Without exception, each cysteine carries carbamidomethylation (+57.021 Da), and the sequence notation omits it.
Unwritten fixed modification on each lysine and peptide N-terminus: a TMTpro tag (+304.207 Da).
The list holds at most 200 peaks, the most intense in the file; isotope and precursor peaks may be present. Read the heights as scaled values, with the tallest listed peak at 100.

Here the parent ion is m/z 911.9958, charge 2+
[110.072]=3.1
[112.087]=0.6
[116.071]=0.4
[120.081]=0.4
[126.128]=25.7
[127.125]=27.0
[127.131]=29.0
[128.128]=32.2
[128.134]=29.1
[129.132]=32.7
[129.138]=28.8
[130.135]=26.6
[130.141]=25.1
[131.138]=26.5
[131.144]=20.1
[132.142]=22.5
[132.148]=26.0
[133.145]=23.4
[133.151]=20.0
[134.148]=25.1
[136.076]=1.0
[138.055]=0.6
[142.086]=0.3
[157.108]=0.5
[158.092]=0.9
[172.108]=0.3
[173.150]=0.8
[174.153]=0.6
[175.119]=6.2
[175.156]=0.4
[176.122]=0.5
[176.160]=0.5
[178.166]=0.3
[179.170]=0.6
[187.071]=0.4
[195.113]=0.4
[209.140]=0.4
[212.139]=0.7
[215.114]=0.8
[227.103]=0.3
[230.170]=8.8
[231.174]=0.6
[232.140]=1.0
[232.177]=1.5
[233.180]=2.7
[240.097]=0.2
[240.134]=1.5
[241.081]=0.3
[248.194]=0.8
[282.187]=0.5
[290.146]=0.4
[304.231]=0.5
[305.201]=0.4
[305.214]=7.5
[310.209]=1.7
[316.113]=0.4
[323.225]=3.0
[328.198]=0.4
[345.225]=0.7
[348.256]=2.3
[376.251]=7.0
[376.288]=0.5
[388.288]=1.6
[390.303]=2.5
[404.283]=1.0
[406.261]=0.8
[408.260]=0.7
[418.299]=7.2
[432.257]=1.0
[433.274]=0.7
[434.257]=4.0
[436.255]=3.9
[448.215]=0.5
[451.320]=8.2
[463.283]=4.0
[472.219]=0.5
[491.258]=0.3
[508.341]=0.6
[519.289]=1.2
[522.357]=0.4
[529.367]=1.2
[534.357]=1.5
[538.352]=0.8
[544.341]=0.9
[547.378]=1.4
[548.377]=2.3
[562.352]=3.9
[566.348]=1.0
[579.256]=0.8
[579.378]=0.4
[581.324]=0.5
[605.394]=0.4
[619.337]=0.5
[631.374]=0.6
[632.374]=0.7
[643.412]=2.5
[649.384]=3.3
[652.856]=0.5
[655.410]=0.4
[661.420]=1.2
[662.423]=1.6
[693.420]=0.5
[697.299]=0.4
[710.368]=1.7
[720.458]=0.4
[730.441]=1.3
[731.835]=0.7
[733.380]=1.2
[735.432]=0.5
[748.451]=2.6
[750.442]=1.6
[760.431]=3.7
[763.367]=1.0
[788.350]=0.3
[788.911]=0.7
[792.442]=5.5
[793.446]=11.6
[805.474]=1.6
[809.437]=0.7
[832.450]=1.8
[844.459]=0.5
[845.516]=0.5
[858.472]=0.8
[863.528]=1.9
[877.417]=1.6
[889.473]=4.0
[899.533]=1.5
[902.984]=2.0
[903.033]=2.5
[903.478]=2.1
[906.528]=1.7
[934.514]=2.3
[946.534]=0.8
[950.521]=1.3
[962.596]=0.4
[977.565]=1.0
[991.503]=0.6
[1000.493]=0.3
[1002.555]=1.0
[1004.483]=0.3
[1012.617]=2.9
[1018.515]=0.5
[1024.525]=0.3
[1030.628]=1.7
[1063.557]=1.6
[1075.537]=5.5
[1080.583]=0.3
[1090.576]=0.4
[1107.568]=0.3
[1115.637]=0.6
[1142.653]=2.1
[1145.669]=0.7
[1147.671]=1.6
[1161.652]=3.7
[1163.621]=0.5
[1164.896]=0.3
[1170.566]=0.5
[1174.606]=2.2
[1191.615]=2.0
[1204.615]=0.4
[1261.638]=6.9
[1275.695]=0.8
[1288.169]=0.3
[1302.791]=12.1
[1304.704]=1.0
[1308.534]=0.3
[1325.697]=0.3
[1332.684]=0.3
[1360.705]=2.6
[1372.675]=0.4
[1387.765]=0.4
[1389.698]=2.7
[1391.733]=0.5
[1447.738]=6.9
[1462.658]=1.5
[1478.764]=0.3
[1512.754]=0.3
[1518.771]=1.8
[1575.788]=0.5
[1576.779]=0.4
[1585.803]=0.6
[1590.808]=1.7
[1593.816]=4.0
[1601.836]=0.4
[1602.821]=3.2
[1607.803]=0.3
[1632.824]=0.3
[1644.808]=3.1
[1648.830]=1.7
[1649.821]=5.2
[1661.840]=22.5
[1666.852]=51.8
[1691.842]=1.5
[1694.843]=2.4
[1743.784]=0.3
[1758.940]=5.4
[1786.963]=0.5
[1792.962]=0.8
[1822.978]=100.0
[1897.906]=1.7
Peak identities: 175.119 is y1, 232.140 is y2, 345.225 is y3, 432.257 is y4, 519.289 is y5, 632.374 is y6, 760.431 is y7, 889.473 is y8, 1018.515 is y9, 1075.537 is y10, 1174.606 is y11, 1261.638 is y12, 1360.705 is y13, 1447.738 is y14, 376.251 is b1, 463.283 is b2, 562.352 is b3, 649.384 is b4, 748.451 is b5, 805.474 is b6, 934.514 is b7, 1063.557 is b8, 1191.615 is b9, 1304.704 is b10, 1391.733 is b11, 1478.764 is b12, 157.108 is y1-H2O, 158.092 is y1-NH3, 215.114 is y2-NH3, 328.198 is y3-NH3, 544.341 is b3-H2O, 631.374 is b4-H2O, 730.441 is b5-H2O, 348.256 is a1, 534.357 is a3, 720.458 is a5, 1163.621 is a9, 902.984 is p-H2O(2+), 1822.978 is p, 112.087 is imm. R-NH3, 305.214 is tag ion, 126.128 is reporter, 127.125 is reporter, 127.131 is reporter, 128.128 is reporter, 128.134 is reporter, 129.132 is reporter, 129.138 is reporter, 130.135 is reporter, 130.141 is reporter, 131.138 is reporter, 131.144 is reporter, 132.142 is reporter, 132.148 is reporter, 133.145 is reporter, 133.151 is reporter, 134.148 is reporter, 176.122 is y1 isotope, 903.478 is p-H2O(2+) isotope
Top candidate: ASVSVGEEQISSIGR [0.99]
Modified residues: only the fixed ones
Formula: C70[13C]7H132N20[15N]2O28
Calculated monoisotopic mass: 1821.9757 Da
Intensity explained: 69%
Backbone bonds with an ion: 14 of 14
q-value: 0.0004
Source protein: D-aminoacyl-tRNA deacylase (DTD1, A0A9F2W9N6)
Residues: 11-25
Order not shown by the fragments: none

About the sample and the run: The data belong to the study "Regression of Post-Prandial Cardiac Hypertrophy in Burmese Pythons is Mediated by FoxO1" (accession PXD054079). This one is from Python bivittatus. Recorded for this sample: material: heart ventricle tissue; mixed: pooled feeding timepoints (TMT multiplex). Proteins were cut into peptides with trypsin. Instrument | Q Exactive HF-X. Charge deconvolution was applied to those fragments whose charge was readable.